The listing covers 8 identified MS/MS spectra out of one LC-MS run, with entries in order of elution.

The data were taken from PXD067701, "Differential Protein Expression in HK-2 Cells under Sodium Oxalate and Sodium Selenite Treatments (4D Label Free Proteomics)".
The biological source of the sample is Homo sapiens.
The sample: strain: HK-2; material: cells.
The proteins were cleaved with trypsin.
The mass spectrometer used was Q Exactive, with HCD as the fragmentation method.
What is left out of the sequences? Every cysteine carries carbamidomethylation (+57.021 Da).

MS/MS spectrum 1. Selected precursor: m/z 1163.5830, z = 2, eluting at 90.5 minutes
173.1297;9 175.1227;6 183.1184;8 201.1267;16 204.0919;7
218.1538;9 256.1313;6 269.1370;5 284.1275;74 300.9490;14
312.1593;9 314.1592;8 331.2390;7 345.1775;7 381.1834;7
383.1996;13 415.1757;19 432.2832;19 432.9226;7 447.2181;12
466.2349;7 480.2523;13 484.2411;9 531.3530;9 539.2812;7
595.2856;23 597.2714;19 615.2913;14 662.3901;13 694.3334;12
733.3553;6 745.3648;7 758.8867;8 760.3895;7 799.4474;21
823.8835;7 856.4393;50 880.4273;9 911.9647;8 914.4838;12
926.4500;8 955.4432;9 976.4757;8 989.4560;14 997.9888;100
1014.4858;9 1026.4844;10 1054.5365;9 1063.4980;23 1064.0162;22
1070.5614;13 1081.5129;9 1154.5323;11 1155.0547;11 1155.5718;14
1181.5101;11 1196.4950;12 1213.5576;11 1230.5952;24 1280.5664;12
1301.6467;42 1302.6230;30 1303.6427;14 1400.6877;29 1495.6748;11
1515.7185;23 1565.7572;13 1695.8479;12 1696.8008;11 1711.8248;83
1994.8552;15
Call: VTMPGEPVDVACGVDHMVTLAK
Confidence: 99%
Mods: only the fixed ones; Mass error: +14.9 ppm; Bond coverage: 15 of 21; Source protein: RCC1-like G exchanging factor-like protein (RCC1L, Q96I51)
Assigned peaks: 173.1297 [a2] | 201.1267 [b2] | 218.1538 [y2] | 284.1275 [internal PGE] | 314.1592 [b3-H2O] | 331.2390 [y3] | 432.2832 [y4] | 531.3530 [y5] | 597.2714 [b6-H2O] | 615.2913 [b6] | 662.3901 [y6] | 694.3334 [b7-H2O] | 799.4474 [y7] | 823.8835 [b16-H2O++] | 856.4393 [y16++] | 914.4838 [y8] | 989.4560 [b19-H2O++] | 997.9888 [y19++] | 1063.4980 [y20++] | 1070.5614 [y10] | 1081.5129 [b21-H2O++] | 1155.0547 [precursor-NH3++] | 1213.5576 [y11-NH3] | 1230.5952 [y11] | 1301.6467 [y12] | 1400.6877 [y13] | 1515.7185 [y14] | 1711.8248 [y16]

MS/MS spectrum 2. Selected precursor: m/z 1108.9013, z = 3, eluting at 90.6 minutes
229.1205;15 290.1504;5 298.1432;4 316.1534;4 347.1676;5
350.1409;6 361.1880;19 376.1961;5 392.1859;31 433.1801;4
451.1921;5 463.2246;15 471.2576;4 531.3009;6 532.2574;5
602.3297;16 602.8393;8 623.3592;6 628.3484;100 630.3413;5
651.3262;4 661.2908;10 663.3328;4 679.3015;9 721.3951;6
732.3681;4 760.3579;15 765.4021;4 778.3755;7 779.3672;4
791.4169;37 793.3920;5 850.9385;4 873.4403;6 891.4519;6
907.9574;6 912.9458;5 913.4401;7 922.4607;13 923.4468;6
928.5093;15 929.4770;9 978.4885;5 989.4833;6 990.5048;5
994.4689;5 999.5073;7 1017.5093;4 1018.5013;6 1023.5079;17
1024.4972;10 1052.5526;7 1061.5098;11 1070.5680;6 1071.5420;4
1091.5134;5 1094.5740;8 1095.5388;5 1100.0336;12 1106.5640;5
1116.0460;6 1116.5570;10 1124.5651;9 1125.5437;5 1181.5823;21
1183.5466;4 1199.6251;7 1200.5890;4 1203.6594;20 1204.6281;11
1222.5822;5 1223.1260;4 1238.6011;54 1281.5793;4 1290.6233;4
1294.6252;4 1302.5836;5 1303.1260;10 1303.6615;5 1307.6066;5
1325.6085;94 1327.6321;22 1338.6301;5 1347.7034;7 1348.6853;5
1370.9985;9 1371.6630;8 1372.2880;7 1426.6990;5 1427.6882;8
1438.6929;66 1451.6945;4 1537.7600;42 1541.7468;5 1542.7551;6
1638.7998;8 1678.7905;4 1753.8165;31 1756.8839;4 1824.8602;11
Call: GSALAALHCGRPPESPVNYGSPPSIADTLFSR
Confidence: 90%
Mods: only the fixed ones; Mass error: +13.9 ppm; Bond coverage: 9 of 31; Source protein: PH-interacting protein (PHIP, Q8WWQ0)
Assigned peaks: 392.1859 [y3-NH3] | 471.2576 [b6] | 602.3297 [y11++] | 623.3592 [y5] | 721.3951 [b8] | 791.4169 [y7-H2O] | 850.9385 [b17++] | 907.9574 [b18++] | 989.4833 [b19++] | 1061.5098 [b21++] | 1094.5740 [b11] | 1106.5640 [y10] | 1116.0460 [y21++] | 1116.5570 [y21++ isotope] | 1203.6594 [y11] | 1347.7034 [y13] | 1427.6882 [y26++]

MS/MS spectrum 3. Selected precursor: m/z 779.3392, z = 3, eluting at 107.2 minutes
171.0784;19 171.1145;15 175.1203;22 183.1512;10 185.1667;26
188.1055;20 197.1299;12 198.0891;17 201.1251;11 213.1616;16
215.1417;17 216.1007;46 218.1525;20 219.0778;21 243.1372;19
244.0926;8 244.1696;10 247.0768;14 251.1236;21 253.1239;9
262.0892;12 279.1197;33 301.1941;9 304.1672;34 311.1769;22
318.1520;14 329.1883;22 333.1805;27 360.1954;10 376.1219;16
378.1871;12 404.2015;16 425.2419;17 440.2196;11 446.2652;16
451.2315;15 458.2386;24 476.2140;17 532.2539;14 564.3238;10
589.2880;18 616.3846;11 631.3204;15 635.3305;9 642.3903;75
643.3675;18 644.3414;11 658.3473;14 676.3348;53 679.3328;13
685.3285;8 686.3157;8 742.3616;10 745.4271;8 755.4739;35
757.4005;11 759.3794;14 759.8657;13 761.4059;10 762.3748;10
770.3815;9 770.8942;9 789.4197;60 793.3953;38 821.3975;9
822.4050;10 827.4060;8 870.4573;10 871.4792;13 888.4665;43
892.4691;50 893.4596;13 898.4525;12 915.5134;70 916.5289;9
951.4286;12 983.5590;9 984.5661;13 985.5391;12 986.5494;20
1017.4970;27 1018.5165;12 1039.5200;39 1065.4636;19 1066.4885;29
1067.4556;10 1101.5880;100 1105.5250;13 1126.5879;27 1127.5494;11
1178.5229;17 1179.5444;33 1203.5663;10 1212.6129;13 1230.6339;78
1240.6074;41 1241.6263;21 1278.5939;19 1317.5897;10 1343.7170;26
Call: DMEYFFGENWEEQVQCPK
Confidence: 90%
Mods: only the fixed ones; Mass error: +16.9 ppm; Bond coverage: 9 of 17; Source protein: Heme oxygenase 2 (HMOX2, P30519)
Assigned peaks: 219.0778 [a2] | 244.1696 [y2] | 247.0768 [b2] | 376.1219 [b3] | 404.2015 [y3] | 532.2539 [y4] | 631.3204 [y5] | 742.3616 [y6-NH3] | 759.3794 [y6] | 1203.5663 [y9] | 1317.5897 [y10]
Likely co-fragmented peptide: NTLEWCLPVIDAK, 2+, precursor 779.91. Ions: 216.1007 [b2] | 218.1525 [y2] | 333.1805 [y3] | 446.2652 [y4] | 642.3903 [y6] | 755.4739 [y7] | 1101.5880 [y9] | 1230.6339 [y10] | 1343.7170 [y11]

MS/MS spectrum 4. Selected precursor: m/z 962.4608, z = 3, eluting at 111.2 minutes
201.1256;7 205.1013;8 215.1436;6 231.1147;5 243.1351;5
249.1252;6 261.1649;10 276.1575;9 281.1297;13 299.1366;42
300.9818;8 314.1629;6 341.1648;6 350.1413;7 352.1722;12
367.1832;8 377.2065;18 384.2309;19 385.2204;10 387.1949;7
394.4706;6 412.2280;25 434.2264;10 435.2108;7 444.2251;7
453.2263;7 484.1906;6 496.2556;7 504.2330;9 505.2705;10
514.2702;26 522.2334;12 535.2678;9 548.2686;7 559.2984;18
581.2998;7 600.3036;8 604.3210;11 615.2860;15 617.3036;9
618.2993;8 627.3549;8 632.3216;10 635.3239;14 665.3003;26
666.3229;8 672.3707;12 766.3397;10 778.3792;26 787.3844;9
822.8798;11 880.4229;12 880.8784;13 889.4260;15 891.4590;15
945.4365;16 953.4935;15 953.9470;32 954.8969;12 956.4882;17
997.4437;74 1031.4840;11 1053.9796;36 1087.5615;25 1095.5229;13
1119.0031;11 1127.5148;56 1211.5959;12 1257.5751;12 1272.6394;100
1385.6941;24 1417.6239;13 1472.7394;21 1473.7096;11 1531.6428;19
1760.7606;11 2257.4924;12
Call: GYPSNIFISFDINCNDHIICAGTEK
Confidence: 99%
Mods: only the fixed ones; Mass error: +15.4 ppm; Bond coverage: 14 of 24; Source protein: WD repeat-containing protein 89 (WDR89, Q96FK6)
Assigned peaks: 276.1575 [y2] | 299.1366 [internal PSN] | 377.2065 [y3] | 434.2264 [y4] | 505.2705 [y5] | 615.2860 [b6-NH3] | 665.3003 [y6] | 672.3707 [internal PSNIFI] | 766.3397 [y13++] | 778.3792 [y7] | 822.8798 [y14++] | 891.4590 [y8] | 997.4437 [y17++] | 1053.9796 [y18++] | 1119.0031 [y19-NH3++] | 1127.5148 [y19++] | 1257.5751 [y11] | 1417.6239 [y12] | 1531.6428 [y13]

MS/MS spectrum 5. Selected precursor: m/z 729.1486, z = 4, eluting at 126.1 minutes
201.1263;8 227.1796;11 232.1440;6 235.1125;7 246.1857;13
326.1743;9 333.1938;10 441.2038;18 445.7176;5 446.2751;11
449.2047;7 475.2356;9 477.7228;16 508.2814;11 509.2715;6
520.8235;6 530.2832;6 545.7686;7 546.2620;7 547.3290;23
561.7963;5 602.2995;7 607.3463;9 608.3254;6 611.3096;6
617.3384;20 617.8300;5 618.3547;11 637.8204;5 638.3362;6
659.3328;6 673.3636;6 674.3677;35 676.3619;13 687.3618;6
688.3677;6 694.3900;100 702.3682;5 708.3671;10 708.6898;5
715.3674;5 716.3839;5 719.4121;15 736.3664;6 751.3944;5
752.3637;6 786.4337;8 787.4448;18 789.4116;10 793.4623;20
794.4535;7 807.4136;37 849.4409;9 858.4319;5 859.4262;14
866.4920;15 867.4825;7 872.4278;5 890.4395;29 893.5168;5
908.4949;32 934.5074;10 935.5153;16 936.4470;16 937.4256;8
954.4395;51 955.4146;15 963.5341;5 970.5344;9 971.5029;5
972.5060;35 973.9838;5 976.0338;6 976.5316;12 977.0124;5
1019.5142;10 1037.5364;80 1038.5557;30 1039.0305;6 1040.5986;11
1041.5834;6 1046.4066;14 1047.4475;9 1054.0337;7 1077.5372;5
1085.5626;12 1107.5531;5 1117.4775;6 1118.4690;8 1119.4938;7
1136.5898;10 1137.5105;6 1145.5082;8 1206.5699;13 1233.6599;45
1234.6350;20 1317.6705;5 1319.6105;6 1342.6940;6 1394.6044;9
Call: ILSLSWHPSGTHIAAGSIDYISVFDVK
Confidence: 99%
Mods: none; Mass error: +19.9 ppm; Bond coverage: 13 of 26; Source protein: U3 small nucleolar RNA-associated protein 4 homolog (UTP4, Q969X6)
Assigned peaks: 227.1796 [b2] | 246.1857 [y2] | 449.2047 [internal SVFD] | 508.2814 [y4] | 607.3463 [y5] | 676.3619 [y6-H2O] | 694.3900 [y6] | 786.4337 [b15++] | 849.4409 [b17-H2O++] | 858.4319 [b17++] | 934.5074 [b8] | 970.5344 [y8] | 972.5060 [b19++] | 1039.0305 [y20++] | 1054.0337 [b20++] | 1085.5626 [y9] | 1107.5531 [y21++] | 1342.6940 [y12]

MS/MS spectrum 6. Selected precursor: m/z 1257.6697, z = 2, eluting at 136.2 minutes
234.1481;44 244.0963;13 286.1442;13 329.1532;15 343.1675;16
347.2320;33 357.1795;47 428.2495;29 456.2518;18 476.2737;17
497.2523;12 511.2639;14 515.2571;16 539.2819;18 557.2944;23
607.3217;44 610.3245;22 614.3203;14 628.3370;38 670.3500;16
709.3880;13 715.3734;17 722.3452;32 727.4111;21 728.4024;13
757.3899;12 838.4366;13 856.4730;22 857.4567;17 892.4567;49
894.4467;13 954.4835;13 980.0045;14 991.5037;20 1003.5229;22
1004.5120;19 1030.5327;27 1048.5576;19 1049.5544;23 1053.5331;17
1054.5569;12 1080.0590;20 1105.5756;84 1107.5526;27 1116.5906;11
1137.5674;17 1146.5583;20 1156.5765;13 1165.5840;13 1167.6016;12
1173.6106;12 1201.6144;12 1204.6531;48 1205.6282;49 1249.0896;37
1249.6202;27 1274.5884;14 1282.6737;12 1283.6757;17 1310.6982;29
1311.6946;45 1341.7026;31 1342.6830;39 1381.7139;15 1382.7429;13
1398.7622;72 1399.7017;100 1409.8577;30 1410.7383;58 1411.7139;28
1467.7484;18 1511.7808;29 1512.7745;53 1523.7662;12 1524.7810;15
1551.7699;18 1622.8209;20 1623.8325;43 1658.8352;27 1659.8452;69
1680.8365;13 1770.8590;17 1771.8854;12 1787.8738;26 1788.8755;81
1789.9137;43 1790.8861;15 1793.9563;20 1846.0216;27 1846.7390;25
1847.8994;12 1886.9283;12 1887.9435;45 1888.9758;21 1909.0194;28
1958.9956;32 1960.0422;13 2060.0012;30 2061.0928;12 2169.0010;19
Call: LGADVTAVEFLGHVGGVGIDMEISK
Confidence: 99%
Mods: none; Mass error: +16.4 ppm; Bond coverage: 19 of 24; Source protein: Dihydrolipoyl dehydrogenase, mitochondrial (DLD, P09622)
Assigned peaks: 234.1481 [y2] | 244.0963 [internal GAD] | 286.1442 [internal ADV] | 347.2320 [y3] | 357.1795 [b4] | 456.2518 [b5] | 476.2737 [y4] | 539.2819 [b6-H2O] | 557.2944 [b6] | 607.3217 [y5] | 610.3245 [b7-H2O] | 628.3370 [b7] | 709.3880 [b8-H2O] | 722.3452 [y6] | 727.4111 [b8] | 838.4366 [b9-H2O] | 892.4567 [y8] | 894.4467 [y17++] | 954.4835 [b20++] | 991.5037 [y9] | 1003.5229 [b10] | 1030.5327 [y10-H2O] | 1048.5576 [y10] | 1049.5544 [y10 isotope] | 1105.5756 [y11] | 1116.5906 [b11] | 1173.6106 [b12] | 1204.6531 [y12] | 1310.6982 [b13] | 1311.6946 [b13 isotope] | 1341.7026 [y13] | 1381.7139 [y14-NH3] | 1511.7808 [y15] | 1512.7745 [y15 isotope] | 1523.7662 [b16] | 1524.7810 [b16 isotope] | 1658.8352 [y16] | 1770.8590 [y17-NH3] | 1787.8738 [y17]

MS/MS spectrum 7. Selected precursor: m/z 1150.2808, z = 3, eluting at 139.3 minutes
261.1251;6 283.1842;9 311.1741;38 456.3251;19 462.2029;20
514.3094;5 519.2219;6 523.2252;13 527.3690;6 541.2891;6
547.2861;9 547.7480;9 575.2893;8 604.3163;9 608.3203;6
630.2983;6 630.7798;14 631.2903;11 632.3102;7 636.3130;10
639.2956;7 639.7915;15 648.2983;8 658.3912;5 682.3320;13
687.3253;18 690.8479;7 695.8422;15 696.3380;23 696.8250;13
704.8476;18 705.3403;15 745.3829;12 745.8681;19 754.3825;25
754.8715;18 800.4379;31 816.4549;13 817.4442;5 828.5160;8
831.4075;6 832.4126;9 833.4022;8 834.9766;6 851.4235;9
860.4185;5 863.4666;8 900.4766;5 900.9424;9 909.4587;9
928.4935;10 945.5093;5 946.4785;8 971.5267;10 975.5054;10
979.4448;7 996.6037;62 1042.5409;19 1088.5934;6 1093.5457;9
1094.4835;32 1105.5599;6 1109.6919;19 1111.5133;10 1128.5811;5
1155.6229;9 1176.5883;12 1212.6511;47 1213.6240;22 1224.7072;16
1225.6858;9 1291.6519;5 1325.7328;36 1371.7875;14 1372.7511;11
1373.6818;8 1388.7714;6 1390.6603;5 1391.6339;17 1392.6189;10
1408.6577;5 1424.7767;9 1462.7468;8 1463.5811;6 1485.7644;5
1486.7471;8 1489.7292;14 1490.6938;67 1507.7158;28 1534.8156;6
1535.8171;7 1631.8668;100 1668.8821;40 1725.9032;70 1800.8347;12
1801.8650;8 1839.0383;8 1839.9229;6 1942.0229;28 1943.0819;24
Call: QGPPHINHDDPSLVPNVPYFDLPAGLMAPLVK
Confidence: 90%
Mods: none; Mass error: +16.1 ppm; Bond coverage: 14 of 31; Source protein: Calcium homeostasis endoplasmic reticulum protein (CHERP, Q8IWX8)
Assigned peaks: 261.1251 [internal PY] | 311.1741 [internal VPN] | 456.3251 [y4] | 523.2252 [internal PYFD] | 527.3690 [y5] | 541.2891 [internal PAGLMA] | 547.7480 [b10-NH3++] | 636.3130 [internal PYFDL] | 639.2956 [b12-H2O++] | 639.7915 [b12-NH3++] | 648.2983 [b12++] | 658.3912 [y6] | 695.8422 [b13-H2O++] | 696.3380 [b13-NH3++] | 704.8476 [b13++] | 745.3829 [b14-H2O++] | 745.8681 [b14-NH3++] | 754.3825 [b14++] | 816.4549 [y15++] | 828.5160 [y8] | 851.4235 [b16-NH3++] | 900.9424 [b17-NH3++] | 909.4587 [b17++] | 971.5267 [y18++] | 979.4448 [b9-NH3] | 996.6037 [y10] | 1094.4835 [b10-NH3] | 1109.6919 [y11] | 1111.5133 [b10] | 1224.7072 [y12] | 1371.7875 [y13] | 1390.6603 [b13-H2O] | 1391.6339 [b13-NH3] | 1408.6577 [b13] | 1489.7292 [b14-H2O] | 1490.6938 [b14-NH3] | 1507.7158 [b14] | 1534.8156 [y14] | 1535.8171 [y14 isotope] | 1631.8668 [y15] | 1800.8347 [b17-NH3] | 1942.0229 [y18]

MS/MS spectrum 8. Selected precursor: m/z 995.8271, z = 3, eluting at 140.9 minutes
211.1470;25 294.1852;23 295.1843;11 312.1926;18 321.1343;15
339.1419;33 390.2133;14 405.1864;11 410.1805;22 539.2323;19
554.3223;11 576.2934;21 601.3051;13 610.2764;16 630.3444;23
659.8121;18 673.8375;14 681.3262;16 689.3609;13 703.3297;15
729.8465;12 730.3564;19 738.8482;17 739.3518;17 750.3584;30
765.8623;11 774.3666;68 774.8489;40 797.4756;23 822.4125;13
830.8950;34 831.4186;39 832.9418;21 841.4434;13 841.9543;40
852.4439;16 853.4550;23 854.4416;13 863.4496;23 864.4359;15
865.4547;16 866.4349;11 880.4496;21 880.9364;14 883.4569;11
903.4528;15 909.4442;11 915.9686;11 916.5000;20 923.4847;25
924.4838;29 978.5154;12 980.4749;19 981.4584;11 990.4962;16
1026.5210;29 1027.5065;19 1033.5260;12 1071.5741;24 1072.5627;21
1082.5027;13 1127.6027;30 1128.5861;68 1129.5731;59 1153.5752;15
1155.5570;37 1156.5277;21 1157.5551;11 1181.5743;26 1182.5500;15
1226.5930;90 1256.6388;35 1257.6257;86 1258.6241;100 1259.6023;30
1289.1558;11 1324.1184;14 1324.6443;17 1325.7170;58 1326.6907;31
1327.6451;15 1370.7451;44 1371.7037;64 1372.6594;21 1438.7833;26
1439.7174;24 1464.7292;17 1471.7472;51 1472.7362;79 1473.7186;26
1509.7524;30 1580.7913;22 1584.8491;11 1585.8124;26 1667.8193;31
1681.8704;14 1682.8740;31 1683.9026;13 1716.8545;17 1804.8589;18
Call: SNHAEAAQCLVHSAALVAEYLSMLEDR
Confidence: 99%
Mods: only the fixed ones; Mass error: +15.9 ppm; Bond coverage: 15 of 26; Source protein: Dedicator of cytokinesis protein 7 (DOCK7, Q96N67)
Assigned peaks: 321.1343 [b3-H2O] | 339.1419 [b3] | 405.1864 [b8++] | 410.1805 [b4] | 539.2323 [b5] | 659.8121 [b12++] | 703.3297 [b13++] | 729.8465 [b14-H2O++] | 738.8482 [b14++] | 739.3518 [b14++ isotope] | 750.3584 [y6] | 765.8623 [b15-NH3++] | 774.3666 [b15++] | 830.8950 [b16++] | 863.4496 [y7] | 880.4496 [b17++] | 915.9686 [b18++] | 980.4749 [b19++] | 1026.5210 [y8] | 1153.5752 [b22-NH3++] | 1155.5570 [y9] | 1226.5930 [y10] | 1509.7524 [y13] | 1580.7913 [y14] | 1667.8193 [y15] | 1804.8589 [y16]